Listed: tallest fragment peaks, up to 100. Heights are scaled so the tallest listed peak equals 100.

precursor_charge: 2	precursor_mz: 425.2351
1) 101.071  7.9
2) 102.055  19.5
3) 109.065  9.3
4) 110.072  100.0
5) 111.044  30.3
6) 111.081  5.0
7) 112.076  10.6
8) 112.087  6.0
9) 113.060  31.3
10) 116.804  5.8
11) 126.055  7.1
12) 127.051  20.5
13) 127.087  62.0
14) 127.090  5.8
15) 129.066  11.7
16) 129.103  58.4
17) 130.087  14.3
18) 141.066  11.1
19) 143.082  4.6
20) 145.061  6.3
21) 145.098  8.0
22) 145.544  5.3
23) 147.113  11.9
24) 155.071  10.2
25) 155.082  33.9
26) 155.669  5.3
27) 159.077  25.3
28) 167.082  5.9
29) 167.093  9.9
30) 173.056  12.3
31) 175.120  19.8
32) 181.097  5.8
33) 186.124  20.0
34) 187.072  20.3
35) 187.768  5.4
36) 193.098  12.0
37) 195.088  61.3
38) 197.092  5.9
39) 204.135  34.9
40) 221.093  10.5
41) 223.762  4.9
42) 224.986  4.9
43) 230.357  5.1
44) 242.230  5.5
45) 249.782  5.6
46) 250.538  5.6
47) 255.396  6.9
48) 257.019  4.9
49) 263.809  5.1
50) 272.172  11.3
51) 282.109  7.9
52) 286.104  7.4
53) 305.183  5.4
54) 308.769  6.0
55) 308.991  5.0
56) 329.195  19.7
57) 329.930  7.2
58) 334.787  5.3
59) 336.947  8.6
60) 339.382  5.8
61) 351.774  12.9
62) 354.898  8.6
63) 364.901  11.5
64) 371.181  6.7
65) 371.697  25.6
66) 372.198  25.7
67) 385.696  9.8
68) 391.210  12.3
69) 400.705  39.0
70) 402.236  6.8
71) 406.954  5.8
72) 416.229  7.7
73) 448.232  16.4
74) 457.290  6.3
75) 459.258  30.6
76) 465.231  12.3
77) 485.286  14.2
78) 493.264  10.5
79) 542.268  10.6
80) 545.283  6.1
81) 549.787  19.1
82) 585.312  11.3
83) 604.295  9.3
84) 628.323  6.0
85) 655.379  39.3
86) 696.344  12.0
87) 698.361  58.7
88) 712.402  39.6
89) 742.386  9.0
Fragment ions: 147.113: y1 +K | 204.135: y2 +G | 305.183: y3 +T | 402.236: y4 +P | 459.258: y5 +G | 655.379: y7 +PV | 712.402: y8 +G | 195.088: b2 +HG | 391.210: b4 +PV | 448.232: b5 +G | 545.283: b6 +P | 129.103: y1-H2O | 130.087: y1-NH3 | 186.124: y2-H2O | 628.323: b7-H2O | 167.093: a2 | 416.229: p-H2O++ | 110.072: imm(H)
Leading candidate: HGPVGPTGK (99%)
Modifications: none | Elemental formula: C37H60N12O11 | Precursor mass error: +6.1 ppm | Share of listed intensity explained: 35% | Backbone bonds with an ion: 7 of 8 | Measured neutral mass: 848.456 Da

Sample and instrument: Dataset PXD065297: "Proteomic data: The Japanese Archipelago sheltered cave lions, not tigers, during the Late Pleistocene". Modern bone powder (20 mg) incubated in 50 mM ammonium bicarbonate at 65 °C, BCA-quantified, 20 µg digested overnight with trypsin, C18 StageTip cleanup; nanoLC C18 15 cm column, 77-min gradient, Orbitrap DDA. Recorded for this sample: organism: Panthera tigris; material: bone; setting: modern museum specimen; extract: ammonium bicarbonate extraction, trypsin digestion. The protein sample was treated with trypsin for digestion. Spectra were recorded on Orbitrap Exploris 480 using HCD fragmentation.